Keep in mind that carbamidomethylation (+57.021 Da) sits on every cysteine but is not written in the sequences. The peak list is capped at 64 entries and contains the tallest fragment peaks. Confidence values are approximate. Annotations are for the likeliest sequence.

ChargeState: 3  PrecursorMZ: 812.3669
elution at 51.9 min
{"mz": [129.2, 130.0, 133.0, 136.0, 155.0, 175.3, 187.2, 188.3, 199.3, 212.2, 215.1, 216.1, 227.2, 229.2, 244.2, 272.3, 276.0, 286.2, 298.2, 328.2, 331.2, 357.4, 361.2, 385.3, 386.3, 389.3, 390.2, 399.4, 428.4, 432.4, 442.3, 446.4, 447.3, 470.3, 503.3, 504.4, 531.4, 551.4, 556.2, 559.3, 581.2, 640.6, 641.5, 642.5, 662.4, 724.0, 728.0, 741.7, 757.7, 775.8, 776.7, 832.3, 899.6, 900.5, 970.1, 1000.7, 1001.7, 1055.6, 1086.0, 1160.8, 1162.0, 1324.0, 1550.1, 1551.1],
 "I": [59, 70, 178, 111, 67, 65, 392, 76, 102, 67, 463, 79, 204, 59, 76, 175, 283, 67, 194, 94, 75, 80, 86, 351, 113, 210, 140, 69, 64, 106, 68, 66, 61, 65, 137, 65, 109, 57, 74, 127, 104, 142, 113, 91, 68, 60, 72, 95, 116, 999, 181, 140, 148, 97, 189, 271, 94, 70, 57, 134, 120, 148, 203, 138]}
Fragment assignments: 136.0 Y immonium, 175.3 y1, 187.2 a2, 215.1 b2, 272.3 y2, 328.2 b3, 357.4 a4, 385.3 b4, 386.3 b4 iso1, 432.4 y3, 442.3 y11+++, 503.3 y4, 581.2 y10++, 640.6 y5, 662.4 y11++, 741.7 y6, 775.8 y13++, 832.3 y14++, 899.6 y8, 900.5 y8 iso1, 1000.7 y9, 1001.7 y9 iso1, 1160.8 y10 or y20++, 1550.1 y13, 1551.1 y13 iso1
Peptide: DVLGICDLPEYCTGTTHACPR
Match confidence: 0.99
Modified residues: only the fixed ones | Elemental formula: C101H159N29O35S3 | Bonds covered: 15 of 20

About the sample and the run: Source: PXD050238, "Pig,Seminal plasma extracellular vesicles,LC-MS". The sample originates from Sus scrofa domesticus. Extracellular vesicles isolated from seminal plasma by differential ultracentrifugation and 0.22 µm filtration; lysed in 8 M urea, reduced, alkylated, trypsin-digested by FASP; C18 nano-LC with 12-step separation on Orbitrap Fusion, data-dependent MS/MS. Experimental condition: strain: Yorkshire; material: seminal plasma extracellular vesicles; extract: ultracentrifugation-isolated vesicles, urea lysis, FASP trypsin digest. The protease here was trypsin. Fragmentation: HCD; instrument: Orbitrap Fusion. Fragment m/z values are accurate only to about 0.5.